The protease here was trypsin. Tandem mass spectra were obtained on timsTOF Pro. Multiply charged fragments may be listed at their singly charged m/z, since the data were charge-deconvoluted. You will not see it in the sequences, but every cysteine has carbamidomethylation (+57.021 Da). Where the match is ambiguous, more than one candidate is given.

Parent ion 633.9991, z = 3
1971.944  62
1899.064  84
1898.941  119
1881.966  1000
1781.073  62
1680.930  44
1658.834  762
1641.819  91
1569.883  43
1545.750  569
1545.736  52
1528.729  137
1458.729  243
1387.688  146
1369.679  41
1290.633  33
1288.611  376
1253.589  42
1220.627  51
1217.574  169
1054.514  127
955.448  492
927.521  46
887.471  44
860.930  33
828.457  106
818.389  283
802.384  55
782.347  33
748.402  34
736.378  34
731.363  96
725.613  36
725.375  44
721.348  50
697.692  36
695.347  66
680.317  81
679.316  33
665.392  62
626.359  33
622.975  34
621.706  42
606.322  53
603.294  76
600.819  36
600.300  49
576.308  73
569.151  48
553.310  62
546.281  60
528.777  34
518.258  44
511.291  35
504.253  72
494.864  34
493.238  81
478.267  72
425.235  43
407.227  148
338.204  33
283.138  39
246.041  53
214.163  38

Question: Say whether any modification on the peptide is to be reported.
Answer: No.

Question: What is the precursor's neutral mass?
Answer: That works out to 1898.975 Da: (m/z − 1.00728) × 3.

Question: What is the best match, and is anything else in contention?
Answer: QILSAVAYVHSQGYAHR
Certainty: 99%

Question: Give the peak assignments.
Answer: [(338.204, "b3-NH3"), (425.235, "b4-NH3"), (546.281, "y4"), (576.308, "b11-H2O^2+"), (600.300, "y10-H2O^2+"), (603.294, "y5"), (665.392, "b7-H2O"), (721.348, "y13-NH3^2+"), (731.363, "y6"), (818.389, "y7"), (828.457, "b8-H2O"), (927.521, "b9-H2O"), (955.448, "y8"), (1054.514, "y9"), (1217.574, "y10"), (1288.611, "y11"), (1369.679, "y12-H2O"), (1387.688, "y12"), (1458.729, "y13"), (1528.729, "y14-NH3"), (1545.750, "y14"), (1641.819, "y15-NH3"), (1658.834, "y15")]

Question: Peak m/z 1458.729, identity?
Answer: Ion y13 is the peak at m/z 1458.729: the last 13 residues (AVAYVHSQGYAHR), charge 1+.

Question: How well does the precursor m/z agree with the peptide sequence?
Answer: The mass error is +0.2 ppm, as the calculated m/z is 633.9990.